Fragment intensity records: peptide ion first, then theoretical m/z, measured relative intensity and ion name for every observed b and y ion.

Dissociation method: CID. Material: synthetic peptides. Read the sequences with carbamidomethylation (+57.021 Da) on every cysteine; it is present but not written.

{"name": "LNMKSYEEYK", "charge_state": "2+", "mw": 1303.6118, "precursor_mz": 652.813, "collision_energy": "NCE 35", "ms2": [[228.1343, 18, "b2"], [287.6545, 1, "b5 2+"], [310.1761, 37, "y2"], [359.1747, 7, "b3"], [439.2187, 10, "y3"], [473.7295, 4, "y7 2+"], [487.2697, 4, "b4"], [498.2288, 2, "b8 2+"], [539.2497, 30, "y8 2+"], [568.2613, 8, "y4"], [574.3018, 7, "b5"], [579.7604, 4, "b9 2+"], [596.2712, 49, "y9 2+"], [731.3246, 19, "y5"], [737.3651, 3, "b6"], [818.3567, 100, "y6"], [866.4077, 11, "b7"], [946.4517, 44, "y7"], [995.4503, 40, "b8"], [1077.4921, 36, "y8"], [1158.5135, 13, "b9"], [1191.5350, 2, "y9"]]}

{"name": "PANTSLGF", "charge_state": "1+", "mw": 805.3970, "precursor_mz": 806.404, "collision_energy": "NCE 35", "ms2": [[283.1401, 26, "b3"], [336.1918, 3, "y3"], [384.1878, 29, "b4"], [423.2238, 4, "y4"], [471.2198, 22, "b5"], [524.2715, 4, "y5"], [584.3038, 45, "b6"], [638.3144, 8, "y6"], [641.3253, 100, "b7"], [709.3515, 3, "y7"]]}

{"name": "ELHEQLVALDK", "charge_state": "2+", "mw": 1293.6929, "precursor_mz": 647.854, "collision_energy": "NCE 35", "ms2": [[262.1397, 10, "y2"], [375.2238, 6, "y3"], [380.1928, 5, "b3"], [393.7396, 4, "y7 2+"], [446.2609, 20, "y4"], [458.2609, 1, "y8 2+"], [509.2354, 6, "b4"], [517.2875, 5, "b9 2+"], [526.7904, 100, "y9 2+"], [545.3293, 9, "y5"], [574.8010, 1, "b10 2+"], [583.3324, 23, "y10 2+"], [637.2940, 5, "b5"], [658.4134, 7, "y6"], [750.3781, 9, "b6"], [786.4720, 16, "y7"], [849.4465, 10, "b7"], [915.5146, 27, "y8"], [920.4836, 7, "b8"], [1033.5676, 7, "b9"], [1052.5735, 6, "y9"], [1148.5946, 7, "b10"]]}

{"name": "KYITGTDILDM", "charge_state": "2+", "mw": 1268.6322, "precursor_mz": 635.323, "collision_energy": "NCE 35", "ms2": [[265.0853, 37, "y2"], [292.1656, 1, "b2"], [378.1693, 12, "y3"], [405.2496, 25, "b3"], [446.7424, 2, "b8 2+"], [491.2534, 4, "y4"], [503.2844, 6, "b9 2+"], [506.2973, 15, "b4"], [560.7979, 70, "b10 2+"], [563.3188, 3, "b5"], [606.2803, 10, "y5"], [664.3665, 17, "b6"], [707.3280, 2, "y6"], [764.3495, 13, "y7"], [779.3934, 9, "b7"], [865.3972, 36, "y8"], [892.4775, 49, "b8"], [978.4812, 3, "y9"], [1005.5615, 100, "b9"], [1120.5885, 48, "b10"]]}

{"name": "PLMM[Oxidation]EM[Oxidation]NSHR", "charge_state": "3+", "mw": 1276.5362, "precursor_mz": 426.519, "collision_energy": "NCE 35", "ms2": [[156.5926, 3, "y2 2+"], [175.1190, 13, "y1"], [200.1086, 3, "y3 2+"], [211.1441, 18, "b2"], [257.1300, 5, "y4 2+"], [312.1779, 16, "y2"], [330.6477, 11, "y5 2+"], [342.1846, 5, "b3"], [395.1690, 8, "y6 2+"], [399.2099, 100, "y3"], [468.6867, 13, "y7 2+"], [489.2200, 11, "b4"], [513.2528, 37, "y4"], [534.2070, 82, "y8 2+"], [552.2195, 8, "b9 2+"], [590.7490, 37, "y9 2+"], [618.2626, 11, "b5"], [765.2980, 3, "b6"]]}

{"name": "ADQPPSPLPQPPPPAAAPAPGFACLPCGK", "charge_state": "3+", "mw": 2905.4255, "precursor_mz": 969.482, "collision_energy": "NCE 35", "ms2": [[315.1299, 3, "b3"], [364.1649, 2, "y3"], [461.2177, 20, "y4"], [553.7597, 35, "y10 2+"], [574.3018, 4, "y5"], [589.2783, 3, "y11 2+"], [596.2675, 8, "b6"], [637.8046, 52, "y12 2+"], [673.3232, 12, "y13 2+"], [693.3203, 2, "b7"], [708.8417, 3, "y14 2+"], [734.3324, 10, "y6"], [792.8867, 1, "y16 2+"], [805.3695, 14, "y7"], [806.4043, 32, "b8"], [841.4131, 3, "y17 2+"], [889.9395, 11, "y18 2+"], [903.4570, 3, "b9"], [938.4658, 80, "y19 2+"], [952.4379, 9, "y8"], [1002.4951, 2, "y20 2+"], [1009.4594, 5, "y9"], [1031.5156, 51, "b10"], [1106.5122, 60, "y10"], [1107.5636, 22, "y22 2+"], [1128.5684, 3, "b11"], [1156.0900, 7, "y23 2+"], [1177.5493, 9, "y11"], [1199.6060, 3, "y24 2+"], [1225.6212, 2, "b12"], [1248.1323, 6, "y25 2+"], [1274.6021, 100, "y12"], [1296.6587, 33, "y26 2+"], [1345.6392, 4, "y13"], [1416.6763, 1, "y14"], [1418.2014, 2, "y28 2+"], [1487.7134, 3, "y15"], [1490.7638, 1, "b15"], [1561.8009, 9, "b16"], [1632.8380, 35, "b17"], [1800.9279, 16, "b19"]]}

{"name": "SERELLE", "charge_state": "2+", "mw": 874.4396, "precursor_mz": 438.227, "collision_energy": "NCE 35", "ms2": [[148.0604, 36, "y1"], [217.0819, 3, "b2"], [261.1445, 24, "y2"], [308.1585, 2, "b5 2+"], [364.7005, 18, "b6 2+"], [373.1830, 5, "b3"], [374.2286, 2, "y3"], [502.2256, 4, "b4"], [503.2711, 2, "y4"], [615.3097, 32, "b5"], [659.3723, 9, "y5"], [728.3937, 100, "b6"]]}

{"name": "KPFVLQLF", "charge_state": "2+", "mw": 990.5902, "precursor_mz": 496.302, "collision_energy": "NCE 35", "ms2": [[166.0863, 40, "y1"], [226.1550, 5, "b2"], [279.1703, 34, "y2"], [357.2209, 14, "b6 2+"], [373.2234, 4, "b3"], [407.2289, 11, "y3"], [413.7629, 42, "b7 2+"], [472.2918, 33, "b4"], [520.3130, 17, "y4"], [585.3759, 20, "b5"], [619.3813, 2, "y5"], [713.4344, 68, "b6"], [766.4498, 5, "y6"], [826.5186, 100, "b7"]]}

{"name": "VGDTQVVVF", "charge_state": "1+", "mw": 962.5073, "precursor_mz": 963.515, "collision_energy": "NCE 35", "ms2": [[373.1718, 3, "b4"], [501.2303, 14, "b5"], [591.3501, 2, "y5"], [600.2988, 35, "b6"], [699.3672, 79, "b7"], [798.4356, 100, "b8"]]}

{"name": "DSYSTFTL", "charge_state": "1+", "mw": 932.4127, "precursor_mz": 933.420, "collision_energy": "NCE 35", "ms2": [[366.1296, 1, "b3"], [380.2180, 2, "y3"], [453.1616, 1, "b4"], [481.2657, 6, "y4"], [554.2093, 7, "b5"], [568.2977, 14, "y5"], [701.2777, 82, "b6"], [731.3610, 19, "y6"], [802.3254, 100, "b7"], [818.3931, 5, "y7"]]}